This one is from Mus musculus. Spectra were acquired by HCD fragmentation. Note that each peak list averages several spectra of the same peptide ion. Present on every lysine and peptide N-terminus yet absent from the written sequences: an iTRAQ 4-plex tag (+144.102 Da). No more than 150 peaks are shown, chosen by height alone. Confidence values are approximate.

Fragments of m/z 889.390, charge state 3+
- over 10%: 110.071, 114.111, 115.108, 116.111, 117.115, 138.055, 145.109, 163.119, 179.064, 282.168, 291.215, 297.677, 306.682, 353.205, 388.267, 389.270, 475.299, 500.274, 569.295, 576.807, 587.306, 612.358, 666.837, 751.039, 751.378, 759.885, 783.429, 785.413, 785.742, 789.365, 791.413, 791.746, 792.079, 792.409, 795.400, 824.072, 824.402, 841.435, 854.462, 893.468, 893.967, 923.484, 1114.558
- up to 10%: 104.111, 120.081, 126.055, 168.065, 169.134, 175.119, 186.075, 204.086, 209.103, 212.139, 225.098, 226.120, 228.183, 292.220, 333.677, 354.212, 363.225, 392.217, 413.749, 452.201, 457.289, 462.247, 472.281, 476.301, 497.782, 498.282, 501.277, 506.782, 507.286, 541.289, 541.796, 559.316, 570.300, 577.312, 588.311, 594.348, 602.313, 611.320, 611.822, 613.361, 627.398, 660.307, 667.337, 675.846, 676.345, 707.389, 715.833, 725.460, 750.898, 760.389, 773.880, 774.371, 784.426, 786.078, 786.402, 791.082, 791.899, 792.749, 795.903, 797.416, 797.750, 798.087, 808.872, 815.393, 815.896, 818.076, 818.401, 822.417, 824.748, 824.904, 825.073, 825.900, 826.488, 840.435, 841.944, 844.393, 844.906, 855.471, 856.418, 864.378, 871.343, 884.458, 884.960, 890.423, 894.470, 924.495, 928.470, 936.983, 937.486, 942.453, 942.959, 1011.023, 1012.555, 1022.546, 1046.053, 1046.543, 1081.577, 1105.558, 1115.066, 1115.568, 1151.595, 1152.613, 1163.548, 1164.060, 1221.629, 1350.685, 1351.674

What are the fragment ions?
117.115,reporter ion
388.267,y2
116.111,reporter ion
475.299,y3
291.215,y1
569.295,b4-H2O
145.109,cleaved tag
114.111,reporter ion
587.306,b4
110.071,Imm-H
115.108,reporter ion
612.358,y4
500.274,b3
353.205,b2
783.429,b6
306.682,y4 2+
282.168,b1
389.270,y2 isotope
576.807,y10-H3PO4 2+
854.462,b7
923.484,b8-H3PO4
297.677,y4-H2O 2+
570.300,b4-H2O isotope
476.301,y3 isotope
541.289,y9-H3PO4 2+
472.281,a3
594.348,y4-H2O
559.316,a4
1022.546,b9-H3PO4
784.426,b6 isotope
457.289,y3-H2O
613.361,y4 isotope
225.098,int(HS)
333.677,b5-H2O 2+
413.749,y6 2+
588.311,b4 isotope
506.782,y8 2+
826.488,y6
1081.577,y9-H3PO4
855.471,b7 isotope
1152.613,y10-H3PO4
1151.595,b10-H3PO4
354.212,b2 isotope
541.796,y9-H3PO4 2+ isotope
462.247,b8-H3PO4 2+
392.217,b6 2+
501.277,b3 isotope
292.220,y1 isotope
120.081,Imm-F
774.371,y13-H3PO4 2+
1012.555,y8
924.495,b8-H3PO4 isotope
577.312,y10-H3PO4 2+ isotope
660.307,y11-H3PO4 2+
507.286,y8 2+ isotope
363.225,y5 2+

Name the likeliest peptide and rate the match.
HAFSPVAS[Phospho]VES[Phospho]AS[Phospho]GETLHSPK (confidence 0.99)

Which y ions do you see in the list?
y1, y2, y3, y4, y5, y6 and y8.

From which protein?
Alpha-2-HS-glycoprotein (Ahsg, P29699), residues 302 to 322.